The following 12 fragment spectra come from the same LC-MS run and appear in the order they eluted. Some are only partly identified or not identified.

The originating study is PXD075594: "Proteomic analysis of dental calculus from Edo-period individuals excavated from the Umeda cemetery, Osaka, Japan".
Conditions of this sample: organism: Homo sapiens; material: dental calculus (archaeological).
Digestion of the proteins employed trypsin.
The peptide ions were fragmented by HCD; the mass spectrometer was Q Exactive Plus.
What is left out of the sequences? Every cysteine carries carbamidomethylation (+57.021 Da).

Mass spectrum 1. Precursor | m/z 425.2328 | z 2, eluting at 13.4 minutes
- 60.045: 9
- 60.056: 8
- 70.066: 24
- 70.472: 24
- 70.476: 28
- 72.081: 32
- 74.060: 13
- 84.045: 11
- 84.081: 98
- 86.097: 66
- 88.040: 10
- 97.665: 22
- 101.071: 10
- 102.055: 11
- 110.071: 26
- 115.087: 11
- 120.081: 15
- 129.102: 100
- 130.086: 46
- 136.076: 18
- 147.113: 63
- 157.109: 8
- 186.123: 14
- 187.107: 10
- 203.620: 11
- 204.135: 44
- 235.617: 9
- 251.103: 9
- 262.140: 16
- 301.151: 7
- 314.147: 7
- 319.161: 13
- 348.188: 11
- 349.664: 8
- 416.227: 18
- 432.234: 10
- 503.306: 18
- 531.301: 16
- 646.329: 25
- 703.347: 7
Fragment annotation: y1+ at 147.113, y2+ at 204.135, y3+ at 319.161, b3+ at 432.234, b4+ at 531.301, b5+ at 646.329, b6+ at 703.347, y1-H2O+ at 129.102, y1-NH3+ at 130.086, y2-H2O+ at 186.123, y2-NH3+ at 187.107, y3-H2O+ at 301.151, a4+ at 503.306, precursor-H2O++ at 416.227, V immonium at 72.081, Q-NH3 immonium at 84.045, K-NH3 immonium at 84.081, D immonium at 88.040, Q immonium at 101.071, F immonium at 120.081
Best candidate: RQFVDGK (0.65)
Observed mass: 848.451 Da

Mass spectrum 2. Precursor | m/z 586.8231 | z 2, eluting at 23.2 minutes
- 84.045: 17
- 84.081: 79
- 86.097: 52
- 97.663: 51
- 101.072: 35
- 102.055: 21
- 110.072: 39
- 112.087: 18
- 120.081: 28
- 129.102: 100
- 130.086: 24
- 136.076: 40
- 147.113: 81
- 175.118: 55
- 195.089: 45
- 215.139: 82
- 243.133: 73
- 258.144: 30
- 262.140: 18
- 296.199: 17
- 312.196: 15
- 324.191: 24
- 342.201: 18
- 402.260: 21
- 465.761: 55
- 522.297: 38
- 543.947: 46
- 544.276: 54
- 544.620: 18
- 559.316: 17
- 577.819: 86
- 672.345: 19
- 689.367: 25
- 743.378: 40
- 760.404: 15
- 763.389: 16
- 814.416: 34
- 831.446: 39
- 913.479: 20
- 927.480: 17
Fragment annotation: y1+ at 175.118, y3+ at 402.260, y6+ at 689.367, y7+ at 760.404, y8+ at 831.446, y9++ at 465.761, y10++ at 522.297, b2+ at 243.133, b3+ at 342.201, b9+ at 927.480, y6-NH3+ at 672.345, y7-NH3+ at 743.378, y8-NH3+ at 814.416, y9-NH3+ at 913.479, b3-H2O+ at 324.191, a1+ at 102.055, a2+ at 215.139, precursor-H2O++ at 577.819, E-H2O immonium at 84.045, L/I immonium at 86.097, R-NH3 immonium at 112.087
Best candidate: ELVAAGTERAR (0.99)
Modified residues: none | Error: +0.6 ppm | Observed mass: 1171.632 Da

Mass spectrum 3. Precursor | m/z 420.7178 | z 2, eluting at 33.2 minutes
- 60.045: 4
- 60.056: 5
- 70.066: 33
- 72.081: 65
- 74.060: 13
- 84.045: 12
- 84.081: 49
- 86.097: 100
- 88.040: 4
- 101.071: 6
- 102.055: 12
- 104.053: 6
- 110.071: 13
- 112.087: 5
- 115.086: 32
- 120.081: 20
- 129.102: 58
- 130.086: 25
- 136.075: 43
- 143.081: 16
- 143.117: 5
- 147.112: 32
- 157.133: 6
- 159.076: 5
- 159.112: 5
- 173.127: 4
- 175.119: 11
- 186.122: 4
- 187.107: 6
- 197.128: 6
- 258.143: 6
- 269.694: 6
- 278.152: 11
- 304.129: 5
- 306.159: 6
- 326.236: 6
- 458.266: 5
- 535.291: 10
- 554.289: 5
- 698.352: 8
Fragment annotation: y1+ at 147.112, y2+ at 278.152, y5+ at 535.291, y6+ at 698.352, b2+ at 143.081, y1-H2O+ at 129.102, y1-NH3+ at 130.086, a2+ at 115.086, int(SAV) at 258.143, S immonium at 60.045, V immonium at 72.081, K-NH3 immonium at 84.081, M immonium at 104.053, Y immonium at 136.075
Best candidate: AAYSAVMK (0.65)
Observed mass: 839.421 Da

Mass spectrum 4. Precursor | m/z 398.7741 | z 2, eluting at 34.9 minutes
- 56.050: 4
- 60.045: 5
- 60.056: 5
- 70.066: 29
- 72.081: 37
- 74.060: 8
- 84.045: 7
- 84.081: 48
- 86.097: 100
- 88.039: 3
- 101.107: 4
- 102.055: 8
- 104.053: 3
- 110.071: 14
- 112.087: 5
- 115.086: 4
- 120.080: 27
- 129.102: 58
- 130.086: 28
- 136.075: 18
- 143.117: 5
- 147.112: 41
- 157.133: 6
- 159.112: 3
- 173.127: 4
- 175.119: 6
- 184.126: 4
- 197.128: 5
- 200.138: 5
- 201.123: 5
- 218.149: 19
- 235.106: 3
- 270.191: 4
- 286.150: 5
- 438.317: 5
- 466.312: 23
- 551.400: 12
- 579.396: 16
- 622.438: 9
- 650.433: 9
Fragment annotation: y1+ at 147.112, y2+ at 218.149, b2+ at 270.191, b4+ at 466.312, b5+ at 579.396, b6+ at 650.433, y1-H2O+ at 129.102, y1-NH3+ at 130.086, y2-H2O+ at 200.138, y2-NH3+ at 201.123, a4+ at 438.317, a5+ at 551.400, a6+ at 622.438, int(PV) at 197.128, P immonium at 70.066, V immonium at 72.081, K-NH3 immonium at 84.081, L/I immonium at 86.097, K immonium at 101.107, R-NH3 immonium at 112.087
Best candidate: RIPVIAK (0.30); or RLPVIAK (0.30)
Mass alone cannot separate the I and L versions.
Observed mass: 795.534 Da

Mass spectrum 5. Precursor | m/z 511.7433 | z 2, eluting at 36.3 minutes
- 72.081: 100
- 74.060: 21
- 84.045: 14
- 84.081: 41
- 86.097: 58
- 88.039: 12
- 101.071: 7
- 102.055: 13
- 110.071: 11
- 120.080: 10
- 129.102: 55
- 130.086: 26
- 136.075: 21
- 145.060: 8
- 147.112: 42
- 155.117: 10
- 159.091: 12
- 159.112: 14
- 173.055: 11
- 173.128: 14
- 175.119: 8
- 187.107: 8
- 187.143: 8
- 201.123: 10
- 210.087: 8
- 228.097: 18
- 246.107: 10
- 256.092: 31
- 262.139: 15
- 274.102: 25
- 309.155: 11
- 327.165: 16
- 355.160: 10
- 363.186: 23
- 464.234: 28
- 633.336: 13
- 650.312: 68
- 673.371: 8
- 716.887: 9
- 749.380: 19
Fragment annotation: y1+ at 147.112, y2+ at 262.139, y3+ at 363.186, y4+ at 464.234, y5+ at 650.312, y6+ at 749.380, b2+ at 173.055, b3+ at 274.102, y1-H2O+ at 129.102, y1-NH3+ at 130.086, b3-H2O+ at 256.092, b4-H2O+ at 355.160, a1+ at 88.039, a2+ at 145.060, a3+ at 246.107, int(TV-CO) at 173.128, int(TV) at 201.123, V immonium at 72.081, T immonium at 74.060, K-NH3 immonium at 84.081, W immonium at 159.091
Best candidate: DGTVWTTDK (0.99)
Modified residues: none | Error: +0.4 ppm | Observed mass: 1021.472 Da

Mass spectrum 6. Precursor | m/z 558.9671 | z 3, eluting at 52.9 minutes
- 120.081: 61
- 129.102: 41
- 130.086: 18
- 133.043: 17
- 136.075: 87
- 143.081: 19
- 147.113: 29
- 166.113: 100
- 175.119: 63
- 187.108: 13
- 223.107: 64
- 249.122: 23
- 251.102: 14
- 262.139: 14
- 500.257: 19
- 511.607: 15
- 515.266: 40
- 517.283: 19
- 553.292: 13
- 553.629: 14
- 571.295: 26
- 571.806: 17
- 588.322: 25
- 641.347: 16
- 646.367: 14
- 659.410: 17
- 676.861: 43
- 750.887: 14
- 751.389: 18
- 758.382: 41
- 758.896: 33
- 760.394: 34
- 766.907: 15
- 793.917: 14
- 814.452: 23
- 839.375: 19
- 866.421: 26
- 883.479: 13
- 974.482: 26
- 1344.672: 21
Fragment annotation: no assignments
Best candidate: not identified
Observed mass: 1673.879 Da

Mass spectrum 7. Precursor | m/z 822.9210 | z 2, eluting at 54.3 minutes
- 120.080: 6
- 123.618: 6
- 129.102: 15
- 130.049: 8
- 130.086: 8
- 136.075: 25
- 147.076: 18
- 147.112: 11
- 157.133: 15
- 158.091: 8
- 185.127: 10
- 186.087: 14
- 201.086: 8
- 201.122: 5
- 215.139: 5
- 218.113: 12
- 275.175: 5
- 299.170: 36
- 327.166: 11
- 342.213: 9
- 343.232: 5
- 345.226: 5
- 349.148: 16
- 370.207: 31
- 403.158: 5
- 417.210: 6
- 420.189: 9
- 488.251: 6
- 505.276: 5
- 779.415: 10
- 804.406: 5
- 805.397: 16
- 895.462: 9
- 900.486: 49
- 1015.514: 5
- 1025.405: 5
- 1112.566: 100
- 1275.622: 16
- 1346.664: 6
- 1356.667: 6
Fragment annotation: no assignments
Best candidate: no reliable match
Observed mass: 1643.827 Da

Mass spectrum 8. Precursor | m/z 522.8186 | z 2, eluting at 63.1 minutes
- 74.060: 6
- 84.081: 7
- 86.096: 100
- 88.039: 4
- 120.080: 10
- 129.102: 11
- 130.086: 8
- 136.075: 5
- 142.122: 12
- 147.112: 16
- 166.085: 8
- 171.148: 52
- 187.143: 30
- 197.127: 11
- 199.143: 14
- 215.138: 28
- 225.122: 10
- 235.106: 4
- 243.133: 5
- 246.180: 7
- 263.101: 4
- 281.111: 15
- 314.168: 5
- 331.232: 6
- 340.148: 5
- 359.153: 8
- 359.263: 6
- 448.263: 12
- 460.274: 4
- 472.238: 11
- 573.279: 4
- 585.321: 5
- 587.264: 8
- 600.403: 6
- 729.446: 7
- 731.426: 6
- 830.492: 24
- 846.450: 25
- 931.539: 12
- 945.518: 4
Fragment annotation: y1+ at 147.112, y2+ at 246.180, y3+ at 359.263, y5+ at 600.403, y6+ at 729.446, y7+ at 830.492, y8+ at 931.539, b2+ at 215.138, b5+ at 573.279, y1-H2O+ at 129.102, y1-NH3+ at 130.086, b2-H2O+ at 197.127, a2+ at 187.143, int(TEQ) at 359.153, int(TEQL) at 472.238, T immonium at 74.060, K-NH3 immonium at 84.081, L/I immonium at 86.096
Best candidate: ITTEQLIVK (0.99)
Modified residues: none | Error: -0.0 ppm | Observed mass: 1043.623 Da

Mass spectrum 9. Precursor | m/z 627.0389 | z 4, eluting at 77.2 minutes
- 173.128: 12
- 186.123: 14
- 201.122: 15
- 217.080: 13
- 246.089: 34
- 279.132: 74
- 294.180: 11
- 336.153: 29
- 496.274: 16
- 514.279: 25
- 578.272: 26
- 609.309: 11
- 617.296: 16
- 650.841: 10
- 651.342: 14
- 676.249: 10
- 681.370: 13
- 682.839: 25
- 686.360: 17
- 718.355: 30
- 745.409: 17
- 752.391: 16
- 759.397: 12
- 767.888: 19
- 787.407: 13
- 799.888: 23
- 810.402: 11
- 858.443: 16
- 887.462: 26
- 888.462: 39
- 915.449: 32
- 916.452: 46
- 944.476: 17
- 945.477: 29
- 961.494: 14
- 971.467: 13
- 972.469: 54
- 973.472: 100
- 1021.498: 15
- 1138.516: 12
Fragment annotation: no assignments
Best candidate: unassigned
Observed mass: 2504.126 Da

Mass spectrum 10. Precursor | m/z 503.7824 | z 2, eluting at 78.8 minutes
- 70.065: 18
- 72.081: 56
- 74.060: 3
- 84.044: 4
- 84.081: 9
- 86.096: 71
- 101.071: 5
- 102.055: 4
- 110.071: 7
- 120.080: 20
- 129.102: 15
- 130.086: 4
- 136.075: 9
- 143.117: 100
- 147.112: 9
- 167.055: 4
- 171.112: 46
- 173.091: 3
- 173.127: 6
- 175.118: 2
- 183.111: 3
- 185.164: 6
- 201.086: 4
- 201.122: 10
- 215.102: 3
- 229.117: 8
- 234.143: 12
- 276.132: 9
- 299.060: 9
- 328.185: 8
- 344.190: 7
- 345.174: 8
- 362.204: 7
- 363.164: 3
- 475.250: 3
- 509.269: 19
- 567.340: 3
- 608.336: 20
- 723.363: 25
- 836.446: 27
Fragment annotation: y1+ at 147.112, y2+ at 234.143, y3+ at 362.204, y4+ at 509.269, y5+ at 608.336, y6+ at 723.363, y7+ at 836.446, b2+ at 171.112, y1-H2O+ at 129.102, y1-NH3+ at 130.086, y3-H2O+ at 344.190, y3-NH3+ at 345.174, a2+ at 143.117, int(LD-CO) at 201.122, int(DV) at 215.102, int(LD) at 229.117, int(FQ) at 276.132, int(VLD) at 328.185, int(FQS) at 363.164, int(LDVF) at 475.250, V immonium at 72.081, Q-NH3 immonium at 84.044, K-NH3 immonium at 84.081, L/I immonium at 86.096, Q immonium at 101.071, F immonium at 120.080
Best candidate: AVLDVFQSK (0.99)
Modified residues: none | Error: +0.7 ppm | Observed mass: 1005.550 Da

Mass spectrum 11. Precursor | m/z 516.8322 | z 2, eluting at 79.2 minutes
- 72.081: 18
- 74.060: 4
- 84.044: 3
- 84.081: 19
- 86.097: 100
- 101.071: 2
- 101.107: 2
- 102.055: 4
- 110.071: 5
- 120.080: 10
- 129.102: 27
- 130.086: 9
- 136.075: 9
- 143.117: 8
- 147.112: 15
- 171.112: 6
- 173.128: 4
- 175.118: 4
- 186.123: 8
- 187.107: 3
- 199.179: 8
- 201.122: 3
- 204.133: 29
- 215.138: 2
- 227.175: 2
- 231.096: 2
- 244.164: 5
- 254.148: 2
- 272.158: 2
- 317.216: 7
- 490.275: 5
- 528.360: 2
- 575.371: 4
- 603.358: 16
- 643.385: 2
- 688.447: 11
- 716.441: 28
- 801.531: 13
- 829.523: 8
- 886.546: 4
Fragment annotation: y1+ at 147.112, y2+ at 204.133, y3+ at 317.216, b4+ at 490.275, b5+ at 603.358, b6+ at 716.441, b7+ at 829.523, b8+ at 886.546, y1-H2O+ at 129.102, y1-NH3+ at 130.086, y2-H2O+ at 186.123, y2-NH3+ at 187.107, a6+ at 688.447, a7+ at 801.531, int(GL-CO) at 143.117, int(GL) at 171.112, int(LL-CO) at 199.179, int(LL) at 227.175, K-NH3 immonium at 84.081, L/I immonium at 86.097, K immonium at 101.107, Y immonium at 136.075
Best candidate: RGLYLLIGK (0.90)
Modified residues: none | Error: +0.7 ppm | Observed mass: 1031.650 Da

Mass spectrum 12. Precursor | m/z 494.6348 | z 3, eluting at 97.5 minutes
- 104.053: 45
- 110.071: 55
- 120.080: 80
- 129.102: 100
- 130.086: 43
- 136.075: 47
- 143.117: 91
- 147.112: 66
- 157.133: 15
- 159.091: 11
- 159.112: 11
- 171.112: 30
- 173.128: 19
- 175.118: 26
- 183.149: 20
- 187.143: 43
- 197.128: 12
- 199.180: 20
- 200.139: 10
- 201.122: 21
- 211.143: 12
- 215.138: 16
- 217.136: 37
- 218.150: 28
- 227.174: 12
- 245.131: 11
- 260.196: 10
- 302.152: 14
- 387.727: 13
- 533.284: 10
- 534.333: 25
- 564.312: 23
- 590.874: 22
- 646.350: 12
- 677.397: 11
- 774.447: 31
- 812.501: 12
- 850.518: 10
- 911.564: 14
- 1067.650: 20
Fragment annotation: y1+ at 147.112, y2+ at 218.150, y3++ at 159.112, y7+ at 812.501, y8+ at 911.564, y10+ at 1067.650, y10++ at 534.333, y11++ at 590.874, b2+ at 171.112, b3+ at 302.152, y1-H2O+ at 129.102, y1-NH3+ at 130.086, y2-H2O+ at 200.139, y2-NH3+ at 201.122, a2+ at 143.117, M immonium at 104.053
Best candidate: GLMLGVVLREPVAK (0.99)
Modified residues: none | Error: +1.8 ppm | Observed mass: 1480.883 Da